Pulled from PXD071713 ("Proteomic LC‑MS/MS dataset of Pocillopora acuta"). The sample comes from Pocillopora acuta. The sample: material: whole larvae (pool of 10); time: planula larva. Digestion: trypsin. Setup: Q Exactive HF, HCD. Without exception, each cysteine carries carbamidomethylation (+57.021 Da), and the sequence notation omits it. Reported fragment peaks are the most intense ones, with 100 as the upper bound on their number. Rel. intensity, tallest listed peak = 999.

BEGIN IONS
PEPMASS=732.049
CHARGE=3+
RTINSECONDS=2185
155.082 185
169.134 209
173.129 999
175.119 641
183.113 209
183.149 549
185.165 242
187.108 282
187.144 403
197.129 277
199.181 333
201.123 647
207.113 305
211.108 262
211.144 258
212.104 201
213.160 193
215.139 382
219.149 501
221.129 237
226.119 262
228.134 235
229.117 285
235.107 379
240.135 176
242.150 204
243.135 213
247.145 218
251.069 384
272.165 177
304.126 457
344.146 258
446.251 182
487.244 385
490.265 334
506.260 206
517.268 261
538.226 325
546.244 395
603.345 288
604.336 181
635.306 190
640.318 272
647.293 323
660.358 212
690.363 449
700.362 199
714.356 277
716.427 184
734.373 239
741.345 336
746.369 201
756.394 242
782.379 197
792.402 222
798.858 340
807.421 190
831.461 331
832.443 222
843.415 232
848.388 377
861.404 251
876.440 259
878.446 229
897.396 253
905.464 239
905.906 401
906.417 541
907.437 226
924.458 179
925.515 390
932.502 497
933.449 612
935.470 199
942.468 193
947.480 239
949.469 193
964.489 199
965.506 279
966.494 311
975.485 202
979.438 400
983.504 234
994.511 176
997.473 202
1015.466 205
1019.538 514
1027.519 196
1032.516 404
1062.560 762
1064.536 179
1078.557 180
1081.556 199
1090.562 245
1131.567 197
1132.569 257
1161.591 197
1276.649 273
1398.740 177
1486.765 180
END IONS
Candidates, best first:
  (+42.01)-SVDVKHPLDAASTDLLEVSR (confidence 99%)
Chemical formula: C94H156N26O34
Theoretical neutral mass: 2193.1277 Da
Matched intensity: 21%
Backbone bonds with an ion: 13 of 19
Peaks accounted for: 175.12 (y1), 201.12 (a2), 211.11 (b2-18), 229.12 (b2), 344.15 (b3), 490.27 (y4), 517.27 (b9^2), 603.35 (y5), 690.36 (b6-18), 716.43 (y6), 831.46 (y7), 932.50 (y8), 983.50 (y18^2), 1019.54 (y9), 1090.56 (y10), 1161.59 (y11), 1276.65 (y12), 1486.77 (y14)